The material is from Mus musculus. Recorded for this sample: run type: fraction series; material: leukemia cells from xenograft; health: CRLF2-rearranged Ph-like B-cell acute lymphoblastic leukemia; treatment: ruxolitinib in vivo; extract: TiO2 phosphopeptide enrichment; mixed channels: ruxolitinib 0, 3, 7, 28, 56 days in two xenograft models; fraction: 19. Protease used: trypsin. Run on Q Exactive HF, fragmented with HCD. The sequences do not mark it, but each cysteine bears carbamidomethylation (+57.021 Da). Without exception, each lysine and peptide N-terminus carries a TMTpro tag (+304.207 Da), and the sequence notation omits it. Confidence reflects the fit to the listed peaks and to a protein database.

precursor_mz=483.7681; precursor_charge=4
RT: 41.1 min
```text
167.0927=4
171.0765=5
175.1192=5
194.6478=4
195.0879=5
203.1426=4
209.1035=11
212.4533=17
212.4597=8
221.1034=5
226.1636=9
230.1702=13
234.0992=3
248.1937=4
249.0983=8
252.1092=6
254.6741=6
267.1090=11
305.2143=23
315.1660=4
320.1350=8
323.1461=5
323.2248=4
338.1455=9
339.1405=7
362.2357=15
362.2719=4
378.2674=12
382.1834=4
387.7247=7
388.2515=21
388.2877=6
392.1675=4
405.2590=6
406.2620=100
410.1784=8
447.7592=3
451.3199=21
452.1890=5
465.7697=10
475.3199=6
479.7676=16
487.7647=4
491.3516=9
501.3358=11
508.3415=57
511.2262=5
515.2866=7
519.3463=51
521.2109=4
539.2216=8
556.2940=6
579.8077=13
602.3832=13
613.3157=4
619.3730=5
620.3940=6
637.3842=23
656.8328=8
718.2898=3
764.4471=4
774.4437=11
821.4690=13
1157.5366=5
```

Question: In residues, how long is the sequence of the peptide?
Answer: 13 residues.

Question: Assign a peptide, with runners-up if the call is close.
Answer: TLTSGGHAEHEGK
Chance of being right: 99%

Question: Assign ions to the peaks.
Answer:
* 167.0927 = GH-CO internal
* 195.0879 = GH internal
* 209.1035 = HA internal
* 226.1636 = y1++
* 249.0983 = EH-H2O internal
* 252.1092 = GGH internal
* 254.6741 = y2++
* 267.1090 = EH internal
* 305.2143 = whole tag
* 320.1350 = HAE-H2O internal
* 323.1461 = GGHA internal
* 338.1455 = HAE internal
* 339.1405 = SGGH internal
* 378.2674 = a1
* 387.7247 = y4++
* 406.2620 = b1
* 451.3199 = y1
* 479.7676 = b7++
* 487.7647 = y6++
* 491.3516 = a2
* 501.3358 = b2-H2O
* 508.3415 = y2
* 515.2866 = b8++
* 519.3463 = b2
* 556.2940 = y7++
* 579.8077 = b9++
* 602.3832 = b3-H2O
* 613.3157 = y9++
* 619.3730 = y3-H2O
* 620.3940 = b3
* 637.3842 = y3
* 656.8328 = y10++
* 764.4471 = b5
* 774.4437 = y4
* 821.4690 = b6

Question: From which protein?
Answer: Cysteine-rich protein 1 (Crip1, P63254), residues 37 to 49.

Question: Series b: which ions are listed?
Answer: b1, b2, b3, b5, b6, b7, b8 and b9.